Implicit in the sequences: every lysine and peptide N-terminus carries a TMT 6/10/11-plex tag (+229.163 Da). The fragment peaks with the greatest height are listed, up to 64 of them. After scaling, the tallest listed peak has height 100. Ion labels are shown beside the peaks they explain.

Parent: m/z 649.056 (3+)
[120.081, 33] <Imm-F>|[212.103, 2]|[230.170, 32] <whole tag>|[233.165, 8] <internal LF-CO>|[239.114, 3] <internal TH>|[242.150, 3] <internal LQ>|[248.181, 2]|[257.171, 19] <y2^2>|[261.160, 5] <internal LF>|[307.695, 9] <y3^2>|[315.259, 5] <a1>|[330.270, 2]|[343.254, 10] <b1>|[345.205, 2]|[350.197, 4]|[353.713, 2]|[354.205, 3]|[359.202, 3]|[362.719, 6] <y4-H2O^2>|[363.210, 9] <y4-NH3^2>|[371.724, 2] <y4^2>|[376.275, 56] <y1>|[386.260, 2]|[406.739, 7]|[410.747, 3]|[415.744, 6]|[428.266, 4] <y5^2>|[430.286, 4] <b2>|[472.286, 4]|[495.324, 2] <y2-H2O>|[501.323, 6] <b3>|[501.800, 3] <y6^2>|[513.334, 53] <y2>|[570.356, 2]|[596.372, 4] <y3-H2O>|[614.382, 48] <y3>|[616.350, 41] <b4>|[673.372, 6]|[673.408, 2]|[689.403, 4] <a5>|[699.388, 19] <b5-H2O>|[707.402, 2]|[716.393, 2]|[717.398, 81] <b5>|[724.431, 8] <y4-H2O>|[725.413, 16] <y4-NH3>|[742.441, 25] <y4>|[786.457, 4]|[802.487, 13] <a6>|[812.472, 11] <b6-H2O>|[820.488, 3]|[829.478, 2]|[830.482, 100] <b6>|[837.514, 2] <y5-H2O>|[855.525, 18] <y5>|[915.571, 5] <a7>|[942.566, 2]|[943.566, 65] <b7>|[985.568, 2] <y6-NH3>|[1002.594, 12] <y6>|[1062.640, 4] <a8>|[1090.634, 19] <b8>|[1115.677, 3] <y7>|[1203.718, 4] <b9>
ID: ISADTLLFLQTHK (0.99)
Calculated monoisotopic mass: 1944.1450 Da; Explained intensity: 92%; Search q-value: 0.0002; Source protein: Ceramide transfer protein (cert, Q9Y128); Residues: 458-470; Species: Drosophila melanogaster

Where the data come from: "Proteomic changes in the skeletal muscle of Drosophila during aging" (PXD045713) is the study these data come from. Derived from Drosophila melanogaster. Cleaved with trypsin. Note that the data were acquired on Orbitrap Fusion with HCD fragmentation.